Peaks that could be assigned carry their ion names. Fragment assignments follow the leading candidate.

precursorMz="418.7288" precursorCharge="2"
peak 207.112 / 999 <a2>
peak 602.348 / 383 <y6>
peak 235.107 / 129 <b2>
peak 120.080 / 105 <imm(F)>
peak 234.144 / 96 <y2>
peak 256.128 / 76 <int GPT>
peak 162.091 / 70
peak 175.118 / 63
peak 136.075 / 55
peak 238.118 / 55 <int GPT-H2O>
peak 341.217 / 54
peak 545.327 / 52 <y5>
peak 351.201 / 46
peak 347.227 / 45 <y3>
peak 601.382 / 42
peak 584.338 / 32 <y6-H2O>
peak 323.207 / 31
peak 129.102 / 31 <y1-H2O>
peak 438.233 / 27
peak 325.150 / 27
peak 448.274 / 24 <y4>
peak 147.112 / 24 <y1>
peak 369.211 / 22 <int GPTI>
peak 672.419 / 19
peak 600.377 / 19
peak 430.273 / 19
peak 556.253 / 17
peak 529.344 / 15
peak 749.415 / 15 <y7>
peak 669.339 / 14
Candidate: SFGPTISK
Probability correct: 0.99
PTMs: none; Chemical formula: C38H61N9O12; Calculated mass: 835.4440 Da; Mass error: -1.1 ppm; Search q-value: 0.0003; From protein: Serine-threonine protein kinase (MSMEG_2410, A0QV12); Location: 95-102; Protein's organism: Mycolicibacterium smegmatis; Observed mass: 835.443 Da

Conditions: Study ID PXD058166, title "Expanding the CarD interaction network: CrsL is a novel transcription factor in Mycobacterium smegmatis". Biological source: Mycolicibacterium smegmatis. Recorded for this sample: material: cells; genotype: ApeB-FLAG; treatment: anhydrotetracycline induction; dose: 10 ng/mL anhydrotetracycline; time: stationary phase (24 h); medium: Middlebrook 7H9 with 0.2% glycerol and 0.05% Tween 80; extract: anti-FLAG immunoprecipitation eluate. The peptides result from digestion with trypsin. Instrument used: Orbitrap Fusion Lumos. Fragmentation used: HCD.